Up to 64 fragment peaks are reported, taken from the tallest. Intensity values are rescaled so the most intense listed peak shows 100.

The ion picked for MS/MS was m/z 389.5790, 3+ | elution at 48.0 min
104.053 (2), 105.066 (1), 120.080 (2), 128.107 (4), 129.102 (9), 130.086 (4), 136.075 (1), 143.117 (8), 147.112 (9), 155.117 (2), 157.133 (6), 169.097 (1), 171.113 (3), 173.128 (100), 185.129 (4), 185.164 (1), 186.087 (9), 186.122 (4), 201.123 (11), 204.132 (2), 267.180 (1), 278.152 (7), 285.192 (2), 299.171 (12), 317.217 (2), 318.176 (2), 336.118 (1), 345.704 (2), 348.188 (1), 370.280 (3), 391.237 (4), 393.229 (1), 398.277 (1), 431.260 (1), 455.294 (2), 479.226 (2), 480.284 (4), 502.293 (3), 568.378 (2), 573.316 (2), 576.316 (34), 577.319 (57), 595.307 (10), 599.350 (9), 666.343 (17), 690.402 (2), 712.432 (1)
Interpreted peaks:
  147.11 y1
  129.10 y1-H2O
  599.35 y6
  143.12 a2
  186.12 y2-H2O
  130.09 y1-NH3
  502.29 y5
  171.11 b2
  318.18 y3
  455.29 b5
  568.38 b6
  204.13 y2
  431.26 y4
  712.43 y7
Top candidate: AVGKVIPALNGK
How sure: 90%
Not ruled out: -
PTMs: none; Molecular formula: C53H95N15O14; Theoretical neutral mass: 1165.7183 Da; Precursor mass error: -2.7 ppm; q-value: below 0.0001; Order taken from the database: A1-V2, G3-V5

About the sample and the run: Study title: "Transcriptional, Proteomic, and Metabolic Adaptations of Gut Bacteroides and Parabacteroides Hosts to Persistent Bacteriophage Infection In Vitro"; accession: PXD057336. The proteins were cleaved with trypsin. Setup: Orbitrap Exploris 480, HCD.